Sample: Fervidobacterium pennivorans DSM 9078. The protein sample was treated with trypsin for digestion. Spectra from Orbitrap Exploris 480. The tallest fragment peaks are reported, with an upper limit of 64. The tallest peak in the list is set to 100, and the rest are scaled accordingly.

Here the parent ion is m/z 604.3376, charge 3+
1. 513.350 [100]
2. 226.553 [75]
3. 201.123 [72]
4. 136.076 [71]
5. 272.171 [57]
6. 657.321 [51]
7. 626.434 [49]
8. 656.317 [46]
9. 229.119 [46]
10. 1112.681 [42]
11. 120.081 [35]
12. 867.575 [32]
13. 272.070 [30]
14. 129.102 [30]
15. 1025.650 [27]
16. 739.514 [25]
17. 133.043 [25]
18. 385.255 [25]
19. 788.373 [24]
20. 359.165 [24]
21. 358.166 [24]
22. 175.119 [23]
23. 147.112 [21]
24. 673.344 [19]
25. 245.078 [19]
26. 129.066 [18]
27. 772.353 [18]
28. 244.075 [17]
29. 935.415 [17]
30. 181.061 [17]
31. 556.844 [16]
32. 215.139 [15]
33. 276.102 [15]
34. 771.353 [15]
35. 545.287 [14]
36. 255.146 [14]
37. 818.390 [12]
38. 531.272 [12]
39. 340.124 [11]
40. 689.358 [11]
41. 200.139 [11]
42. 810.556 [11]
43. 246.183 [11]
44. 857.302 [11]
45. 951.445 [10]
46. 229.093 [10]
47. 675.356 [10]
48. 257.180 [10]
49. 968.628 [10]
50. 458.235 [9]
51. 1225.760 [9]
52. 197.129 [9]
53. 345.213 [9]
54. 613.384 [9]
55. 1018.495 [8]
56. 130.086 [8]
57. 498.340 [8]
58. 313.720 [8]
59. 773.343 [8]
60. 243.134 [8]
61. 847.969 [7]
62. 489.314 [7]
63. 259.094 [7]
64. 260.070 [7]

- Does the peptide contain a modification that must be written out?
  Modifications to report: none.

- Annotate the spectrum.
  129.10 -> y1-18, 130.09 -> y1-17, 147.11 -> y1, 200.14 -> y3-17(2+), 201.12 -> a2, 229.12 -> b2, 257.18 -> y4(2+), 313.72 -> y5(2+), 358.17 -> b3, 513.35 -> y4, 556.84 -> y11(2+), 613.38 -> y12(2+), 626.43 -> y5, 739.51 -> y6, 810.56 -> y7, 847.97 -> y16-17(2+), 867.58 -> y8, 968.63 -> y9, 1025.65 -> y10, 1112.68 -> y11, 1225.76 -> y12

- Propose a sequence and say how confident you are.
  VEENNLSGTGAILPIRK - 99%

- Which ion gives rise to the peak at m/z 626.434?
  m/z 626.434: y5, the last 5 residues (LPIRK), charge 1+.